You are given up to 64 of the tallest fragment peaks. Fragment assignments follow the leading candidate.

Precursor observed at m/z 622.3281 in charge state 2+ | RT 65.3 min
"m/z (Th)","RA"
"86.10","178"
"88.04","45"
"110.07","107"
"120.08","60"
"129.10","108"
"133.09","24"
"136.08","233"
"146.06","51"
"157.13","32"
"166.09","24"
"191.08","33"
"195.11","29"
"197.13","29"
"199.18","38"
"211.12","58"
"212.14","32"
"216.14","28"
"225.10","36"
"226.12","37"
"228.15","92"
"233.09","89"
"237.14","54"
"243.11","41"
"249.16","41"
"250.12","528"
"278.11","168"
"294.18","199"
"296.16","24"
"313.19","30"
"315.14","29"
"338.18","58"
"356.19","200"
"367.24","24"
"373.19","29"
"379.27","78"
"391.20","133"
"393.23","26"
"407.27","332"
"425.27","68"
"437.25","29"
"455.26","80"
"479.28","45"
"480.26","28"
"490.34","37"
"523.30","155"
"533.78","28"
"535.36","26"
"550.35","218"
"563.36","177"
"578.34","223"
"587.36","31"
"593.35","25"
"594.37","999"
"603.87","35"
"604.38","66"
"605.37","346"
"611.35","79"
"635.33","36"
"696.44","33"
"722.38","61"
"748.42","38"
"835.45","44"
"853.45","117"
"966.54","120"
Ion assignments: 356.19 y3, 455.26 y4, 611.35 y6, 853.45 y8, 966.54 y9, 278.11 b2, 391.20 b3, 338.18 y3-H2O, 437.25 y4-H2O, 593.35 y6-H2O, 722.38 y7-NH3, 835.45 y8-H2O, 373.19 b3-H2O, 250.12 a2, 393.23 int GVVH, 86.10 imm(L/I), 110.07 imm(H), 136.08 imm(Y)
Top hit: NYLNQGVVHSI
Confidence: 0.99
PTMs: none
Precursor mass error: +4.8 ppm
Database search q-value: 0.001
Source protein: Importin-8 (IPO8, O15397)
Protein's organism: Homo sapiens
Neutral mass: 1242.642 Da
Residues whose order the peaks leave open: N1-Y2, N4-Q5, G6-V7, H9-I11

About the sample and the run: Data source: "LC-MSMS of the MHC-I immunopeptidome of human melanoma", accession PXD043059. Organism of origin: Homo sapiens. The sample: extract: MHC class I immunoprecipitated peptides. Protease: none. The experiment used orbitrap as its mass spectrometer.